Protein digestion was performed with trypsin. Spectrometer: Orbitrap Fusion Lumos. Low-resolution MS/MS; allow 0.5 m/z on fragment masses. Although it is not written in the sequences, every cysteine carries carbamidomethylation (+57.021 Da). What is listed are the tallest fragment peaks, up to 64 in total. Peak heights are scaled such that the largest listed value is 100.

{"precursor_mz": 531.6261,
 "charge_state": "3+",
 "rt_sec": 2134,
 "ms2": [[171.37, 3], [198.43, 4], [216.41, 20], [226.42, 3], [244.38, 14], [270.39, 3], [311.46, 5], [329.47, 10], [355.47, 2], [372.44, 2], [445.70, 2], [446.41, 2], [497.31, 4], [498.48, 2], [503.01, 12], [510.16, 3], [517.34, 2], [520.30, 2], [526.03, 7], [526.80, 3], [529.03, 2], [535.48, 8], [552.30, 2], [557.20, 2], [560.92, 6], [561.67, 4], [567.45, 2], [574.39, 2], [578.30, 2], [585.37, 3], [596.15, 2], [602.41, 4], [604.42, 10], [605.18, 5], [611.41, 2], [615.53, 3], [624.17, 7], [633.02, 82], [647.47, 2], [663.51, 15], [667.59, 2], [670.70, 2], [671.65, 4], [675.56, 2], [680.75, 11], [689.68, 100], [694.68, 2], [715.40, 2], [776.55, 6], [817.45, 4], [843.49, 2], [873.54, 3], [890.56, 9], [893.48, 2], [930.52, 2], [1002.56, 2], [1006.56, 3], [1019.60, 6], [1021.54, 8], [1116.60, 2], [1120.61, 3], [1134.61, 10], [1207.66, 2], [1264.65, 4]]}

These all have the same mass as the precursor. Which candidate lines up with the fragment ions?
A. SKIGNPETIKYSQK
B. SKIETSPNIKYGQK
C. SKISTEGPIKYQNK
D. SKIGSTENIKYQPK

SKIGSTENIKYQPK (D). Matched fragment ions of the b and y series: 8 for A, 7 for B, 11 for C and 23 for D.

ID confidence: 99%
Ions assigned: 216.41 -> b2, 244.38 -> y2, 329.47 -> b3, 372.44 -> y3, 503.01 -> y13+++, 517.34 -> y4-H2O, 535.48 -> y4, 560.92 -> y9++, 574.39 -> b6, 604.42 -> y10++, 633.02 -> y11++, 663.51 -> y5, 680.75 -> y12-H2O++, 689.68 -> y12++, 776.55 -> y6, 817.45 -> b8, 890.56 -> y7, 930.52 -> b9, 1019.60 -> y8, 1120.61 -> y9, 1207.66 -> y10, 1264.65 -> y11